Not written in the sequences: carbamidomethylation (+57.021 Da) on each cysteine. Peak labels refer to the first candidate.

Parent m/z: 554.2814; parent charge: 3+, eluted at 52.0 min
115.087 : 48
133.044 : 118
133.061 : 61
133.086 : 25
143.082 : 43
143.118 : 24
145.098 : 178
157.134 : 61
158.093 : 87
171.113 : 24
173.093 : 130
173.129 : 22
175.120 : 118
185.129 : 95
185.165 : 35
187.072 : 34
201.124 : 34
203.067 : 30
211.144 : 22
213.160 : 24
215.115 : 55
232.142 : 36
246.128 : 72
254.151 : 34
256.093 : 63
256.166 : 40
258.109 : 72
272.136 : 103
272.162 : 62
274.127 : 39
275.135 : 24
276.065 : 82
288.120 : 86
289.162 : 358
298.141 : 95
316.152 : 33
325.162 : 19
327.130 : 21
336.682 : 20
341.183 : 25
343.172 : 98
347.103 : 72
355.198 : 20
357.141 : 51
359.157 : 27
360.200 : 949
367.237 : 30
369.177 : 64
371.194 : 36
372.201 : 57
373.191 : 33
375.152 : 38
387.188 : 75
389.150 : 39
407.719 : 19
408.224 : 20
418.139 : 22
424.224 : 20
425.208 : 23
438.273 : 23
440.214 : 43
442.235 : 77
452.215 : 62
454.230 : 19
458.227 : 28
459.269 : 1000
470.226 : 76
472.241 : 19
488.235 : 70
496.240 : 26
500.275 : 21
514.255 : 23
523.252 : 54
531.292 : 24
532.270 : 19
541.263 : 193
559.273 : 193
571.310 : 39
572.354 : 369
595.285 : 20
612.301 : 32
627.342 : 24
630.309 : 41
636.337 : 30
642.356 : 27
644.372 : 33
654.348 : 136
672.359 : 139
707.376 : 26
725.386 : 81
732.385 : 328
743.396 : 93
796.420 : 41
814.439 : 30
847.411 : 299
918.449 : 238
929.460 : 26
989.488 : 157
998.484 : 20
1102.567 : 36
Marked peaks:
175.120: y1 +R
232.142: y2 +G
289.162: y3 +G
360.200: y4 +A
459.269: y5 +V
572.354: y6 +L
732.385: y7 +C
847.411: y8 +D
918.449: y9 +A
989.488: y10 +A
1102.567: y11 +L
173.093: b2 +TA
288.120: b3 +D
375.152: b4 +S
488.235: b5 +L
559.273: b6 +A
672.359: b7 +L
743.396: b8 +A
814.439: b9 +A
929.460: b10 +D
158.093: y1-NH3
215.115: y2-NH3
272.136: y3-NH3
343.172: y4-NH3
357.141: b4-H2O
470.226: b5-H2O
541.263: b6-H2O
654.348: b7-H2O
725.386: b8-H2O
796.420: b9-H2O
145.098: a2
115.087: internal AA-CO
143.082: internal AA
143.118: internal VA-CO
157.134: internal LA-CO
171.113: internal VA
173.129: internal SL-CO
185.129: internal LA
185.165: internal LV-CO
187.072: internal AD
201.124: internal SL
203.067: internal DS
213.160: internal LV
254.151: internal SLA-H2O
256.166: internal ALA
258.109: internal AAD
272.162: internal SLA
276.065: internal DC
298.141: internal DSL-H2O
316.152: internal DSL
347.103: internal ADC
371.194: internal LAAD
373.191: internal CLV
387.188: internal ADSL
389.150: internal DCL
418.139: internal AADC
133.044: imm. C(cam)
Match: TADSLALAADCLVAGGR - 0.99
Modifications: only the fixed ones
Calculated monoisotopic mass: 1659.8250 Da
Precursor mass error: -1.6 ppm
Bonds covered: 15 of 16
Species: Gibberella zeae
Precursor neutral mass: 1659.822 Da
Stretches of unproven order: T1-A2

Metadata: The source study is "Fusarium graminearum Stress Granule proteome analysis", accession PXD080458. Sampled organism(s): Fusarium graminearum. Experimental condition: extract: stress granule-enriched fraction. Proteolysis was carried out with trypsin. The experiment used Q Exactive as its mass spectrometer.